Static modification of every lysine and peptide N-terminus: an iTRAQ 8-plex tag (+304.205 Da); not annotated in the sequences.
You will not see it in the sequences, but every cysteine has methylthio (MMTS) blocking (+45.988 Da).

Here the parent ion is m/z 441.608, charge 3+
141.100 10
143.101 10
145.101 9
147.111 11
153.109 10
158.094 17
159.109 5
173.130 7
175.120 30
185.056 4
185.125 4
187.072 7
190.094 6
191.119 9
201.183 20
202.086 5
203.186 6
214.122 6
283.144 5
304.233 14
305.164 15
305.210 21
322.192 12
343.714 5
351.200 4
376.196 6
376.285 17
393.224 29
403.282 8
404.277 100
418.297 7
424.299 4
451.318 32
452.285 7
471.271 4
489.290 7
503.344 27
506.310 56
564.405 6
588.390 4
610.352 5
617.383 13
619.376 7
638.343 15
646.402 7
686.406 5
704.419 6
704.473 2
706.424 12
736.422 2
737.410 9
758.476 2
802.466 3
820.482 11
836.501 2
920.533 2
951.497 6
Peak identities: y1 (175.120), y2 (322.192), y3 (393.224), y4 (506.310), y6 (706.424), y7 (820.482), b1 (404.277), b2 (503.344), b3 (617.383), b4 (704.419), y1-17 (158.094), y2-17 (305.164), y3-17 (376.196), y4-17 (489.290), y7-18 (802.466), b4-18 (686.406), a1 (376.285), intact tag (305.210)
Ranking:
1. VVNSILAFR (99%)
Elemental formula: C54[13C]7H103N16[15N]O15
Monoisotopic mass: 1321.8025 Da
Backbone bonds with an ion: 8 of 8
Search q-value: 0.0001
Source protein: Aminoacylase-1 (ACY1, Q03154)
Location: 222-230
Order not shown by the fragments: none

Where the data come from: The material is from Homo sapiens. Conditions of this sample: strain: Calu-3; material: cells. Digestion was done with trypsin. The data come from TripleTOF 5600.